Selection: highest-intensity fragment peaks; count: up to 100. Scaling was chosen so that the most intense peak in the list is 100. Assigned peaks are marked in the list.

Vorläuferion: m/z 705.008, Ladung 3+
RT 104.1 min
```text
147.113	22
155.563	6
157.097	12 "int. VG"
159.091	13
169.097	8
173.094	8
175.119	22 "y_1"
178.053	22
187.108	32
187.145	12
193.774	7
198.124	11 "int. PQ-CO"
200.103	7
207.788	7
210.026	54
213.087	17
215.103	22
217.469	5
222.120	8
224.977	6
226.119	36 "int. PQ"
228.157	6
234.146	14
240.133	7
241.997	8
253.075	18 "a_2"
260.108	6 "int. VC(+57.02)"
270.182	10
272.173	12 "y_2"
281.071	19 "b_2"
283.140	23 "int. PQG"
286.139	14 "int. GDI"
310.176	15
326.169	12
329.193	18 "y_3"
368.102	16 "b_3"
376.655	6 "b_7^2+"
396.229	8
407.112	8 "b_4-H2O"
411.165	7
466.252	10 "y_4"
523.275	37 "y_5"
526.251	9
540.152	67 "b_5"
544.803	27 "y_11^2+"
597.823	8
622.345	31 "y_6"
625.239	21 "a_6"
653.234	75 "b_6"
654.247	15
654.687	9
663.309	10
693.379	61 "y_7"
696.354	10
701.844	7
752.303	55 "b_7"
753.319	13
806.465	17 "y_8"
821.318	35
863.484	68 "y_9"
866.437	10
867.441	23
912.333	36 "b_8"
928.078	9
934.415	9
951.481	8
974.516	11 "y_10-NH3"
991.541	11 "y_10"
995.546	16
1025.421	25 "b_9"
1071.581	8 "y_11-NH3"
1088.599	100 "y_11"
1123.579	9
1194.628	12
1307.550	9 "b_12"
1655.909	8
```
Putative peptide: C(+39.99)HSGDIVC(+57.02)LPQGIAVGHGPR (leaning, 75%); else anything else (doubtful, 25%)
Neutral mass: 2112.002 Da

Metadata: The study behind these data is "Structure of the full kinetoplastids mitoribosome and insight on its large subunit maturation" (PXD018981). The study's record names Leishmania tarentolae and Trypanosoma cruzi cruzi. Proteolysis was carried out with trypsin. Tandem mass spectra were obtained on Q Exactive by means of HCD fragmentation.